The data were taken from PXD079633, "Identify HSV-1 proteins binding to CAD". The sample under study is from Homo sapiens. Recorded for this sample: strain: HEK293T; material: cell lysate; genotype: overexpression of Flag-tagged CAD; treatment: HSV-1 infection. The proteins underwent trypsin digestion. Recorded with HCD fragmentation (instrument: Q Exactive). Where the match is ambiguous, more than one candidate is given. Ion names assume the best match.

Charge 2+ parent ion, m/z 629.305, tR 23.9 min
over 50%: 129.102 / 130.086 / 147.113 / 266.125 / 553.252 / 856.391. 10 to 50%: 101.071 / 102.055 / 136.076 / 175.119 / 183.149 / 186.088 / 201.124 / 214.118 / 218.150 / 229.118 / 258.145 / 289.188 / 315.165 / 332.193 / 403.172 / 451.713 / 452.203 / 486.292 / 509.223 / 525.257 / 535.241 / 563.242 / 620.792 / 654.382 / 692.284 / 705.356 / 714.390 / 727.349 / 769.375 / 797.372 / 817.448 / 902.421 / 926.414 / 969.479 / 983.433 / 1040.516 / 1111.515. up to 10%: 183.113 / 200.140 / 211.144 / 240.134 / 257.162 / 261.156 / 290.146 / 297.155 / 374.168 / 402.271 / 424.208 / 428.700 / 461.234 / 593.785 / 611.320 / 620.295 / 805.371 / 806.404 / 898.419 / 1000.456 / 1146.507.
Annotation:
  147.113 y1 +K
  332.193 y3 +GQ
  461.234 y4 +E
  705.356 y6 +PF
  806.404 y7 +T
  593.785 y9²⁺ +H(cam)W
  266.125 b2 +AH(cam)
  452.203 b3 +W
  553.252 b4 +T
  797.372 b6 +PF
  926.414 b7 +E
  983.433 b8 +G
  129.102 y1-H2O
  130.086 y1-NH3
  257.162 y2-H2O
  258.145 y2-NH3
  315.165 y3-NH3
  535.241 b4-H2O
  424.208 a3
  525.257 a4
  769.375 a6
  898.419 a7
  620.295 precursor-H2O²⁺
  620.792 precursor-NH3²⁺
  186.088 internal GQ
  374.168 internal PFE
  101.071 immonium Q
  102.055 immonium E
Best match: AH(cam)WTPFEGQK, 50%; (cam)-AHWTPFEGQK, 20%
Too few site-determining ions to place the modification firmly.
Neutral mass: 1256.595 Da